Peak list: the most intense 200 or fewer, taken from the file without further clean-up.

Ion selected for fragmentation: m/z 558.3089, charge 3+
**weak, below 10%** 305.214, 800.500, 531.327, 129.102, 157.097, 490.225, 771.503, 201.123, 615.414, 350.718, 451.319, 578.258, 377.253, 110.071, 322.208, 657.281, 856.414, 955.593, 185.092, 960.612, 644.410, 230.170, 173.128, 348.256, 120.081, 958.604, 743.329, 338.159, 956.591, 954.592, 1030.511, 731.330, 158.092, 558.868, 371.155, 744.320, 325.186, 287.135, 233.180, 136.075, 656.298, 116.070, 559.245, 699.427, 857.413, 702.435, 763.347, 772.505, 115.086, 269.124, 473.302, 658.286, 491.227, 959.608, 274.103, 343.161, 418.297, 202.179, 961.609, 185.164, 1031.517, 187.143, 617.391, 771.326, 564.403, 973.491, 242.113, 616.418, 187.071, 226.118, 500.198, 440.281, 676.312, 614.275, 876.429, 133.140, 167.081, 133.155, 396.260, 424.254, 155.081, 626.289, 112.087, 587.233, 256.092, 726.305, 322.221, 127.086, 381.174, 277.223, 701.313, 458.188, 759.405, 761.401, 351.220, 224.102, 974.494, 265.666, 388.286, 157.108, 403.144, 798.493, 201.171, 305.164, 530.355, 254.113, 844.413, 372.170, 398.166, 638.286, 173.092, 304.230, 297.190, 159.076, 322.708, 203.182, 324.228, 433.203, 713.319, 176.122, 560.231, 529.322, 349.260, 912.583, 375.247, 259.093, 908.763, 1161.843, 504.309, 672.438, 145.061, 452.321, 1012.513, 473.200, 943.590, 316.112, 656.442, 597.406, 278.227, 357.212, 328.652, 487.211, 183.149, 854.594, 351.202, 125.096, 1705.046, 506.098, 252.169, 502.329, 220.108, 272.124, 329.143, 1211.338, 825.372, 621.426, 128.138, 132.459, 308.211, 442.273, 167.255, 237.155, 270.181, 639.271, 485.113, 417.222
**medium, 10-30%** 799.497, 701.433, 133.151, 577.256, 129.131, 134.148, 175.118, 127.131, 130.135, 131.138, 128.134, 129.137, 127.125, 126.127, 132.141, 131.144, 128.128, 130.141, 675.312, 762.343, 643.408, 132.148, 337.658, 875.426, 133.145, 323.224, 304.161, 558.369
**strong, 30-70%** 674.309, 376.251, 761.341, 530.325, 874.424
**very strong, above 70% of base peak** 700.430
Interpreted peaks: 175.118 [y1 +R] | 304.161 [y2 +E] | 433.203 [y3 +E] | 490.225 [y4 +G] | 577.256 [y5 +S] | 674.309 [y6 +P] | 337.658 [y6++] | 761.341 [y7 +S] | 381.174 [y7++] | 874.424 [y8 +L] | 973.491 [y9 +V] | 1030.511 [y10 +G] | 376.251 [b1 +[+304.2071]-A] | 473.302 [b2 +P] | 530.325 [b3 +G] | 643.408 [b4 +L] | 700.430 [b5 +G] | 799.497 [b6 +V] | 912.583 [b7 +L] | 157.108 [y1-H2O] | 158.092 [y1-NH3] | 287.135 [y2-NH3] | 473.200 [y4-NH3] | 560.231 [y5-NH3] | 656.298 [y6-H2O] | 657.281 [y6-NH3] | 328.652 [y6-H2O++] | 329.143 [y6-NH3++] | 743.329 [y7-H2O] | 744.320 [y7-NH3] | 372.170 [y7-H2O++] | 856.414 [y8-H2O] | 348.256 [a1] | 502.329 [a3] | 615.414 [a4] | 672.438 [a5] | 771.503 [a6] | 127.086 [int PG-CO] | 129.102 [int GV-CO] | 145.061 [int SG] | 155.081 [int PG] | 157.097 [int GV] | 159.076 [int GE-CO] | 167.081 [int SP-H2O] | 173.128 [int LS-CO] | 185.092 [int SP] | 187.071 [int GE] | 201.123 [int LS] | 224.102 [int PSG-H2O] | 242.113 [int PSG] | 254.113 [int SPS-H2O] | 256.092 [int SGE-H2O] | 259.093 [int EE] | 270.181 [int LGV] | 272.124 [int SPS] | 274.103 [int SGE] | 316.112 [int GEE] | 325.186 [int PGLG] | 357.212 [int GVLS] | 371.155 [int PSGE] | 403.144 [int SGEE] | 424.254 [int PGLGV] | 500.198 [int PSGEE] | 112.087 [imm(R-NH3)] | 305.214 [intact tag] | 126.127 [reporter ion] | 127.125 [reporter ion] | 127.131 [reporter ion] | 128.128 [reporter ion] | 128.134 [reporter ion] | 128.138 [reporter ion] | 129.131 [reporter ion] | 129.137 [reporter ion] | 130.135 [reporter ion] | 130.141 [reporter ion] | 131.138 [reporter ion] | 131.144 [reporter ion] | 132.141 [reporter ion] | 132.148 [reporter ion] | 133.140 [reporter ion] | 133.145 [reporter ion] | 133.151 [reporter ion] | 133.155 [reporter ion] | 134.148 [reporter ion] | 176.122 [y1 isotope] | 305.164 [y2 isotope] | 338.159 [y6++ isotope] | 349.260 [a1 isotope] | 377.253 [b1 isotope] | 491.227 [y4 isotope] | 531.327 [b3 isotope] | 578.258 [y5 isotope] | 616.418 [a4 isotope] | 644.410 [b4 isotope] | 658.286 [y6-NH3 isotope] | 675.312 [y6 isotope] | 676.312 [y6 2nd isotope] | 701.433 [b5 isotope] | 702.435 [b5 2nd isotope] | 762.343 [y7 isotope] | 763.347 [y7 2nd isotope] | 772.505 [a6 isotope] | 800.500 [b6 isotope] | 857.413 [y8-H2O isotope] | 875.426 [y8 isotope] | 876.429 [y8 2nd isotope] | 974.494 [y9 isotope] | 1031.517 [y10 isotope]
Assignment: [+304.2071]-APGLGVLSPSGEER
Probability: 99%
Mods: a TMTpro tag on the N-terminus
Precursor mass error: -4.0 ppm
Bond coverage: 13 of 13
Source protein: Myosin light chain kinase, smooth muscle (MYLK, Q15746)
Species: Homo sapiens
Precursor neutral mass: 1671.905 Da
Residues whose order the peaks leave open: none

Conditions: In terms of species, the sample is from Homo sapiens. The protease used was trypsin. Fragmentation by HCD; spectra measured on Orbitrap Exploris 480.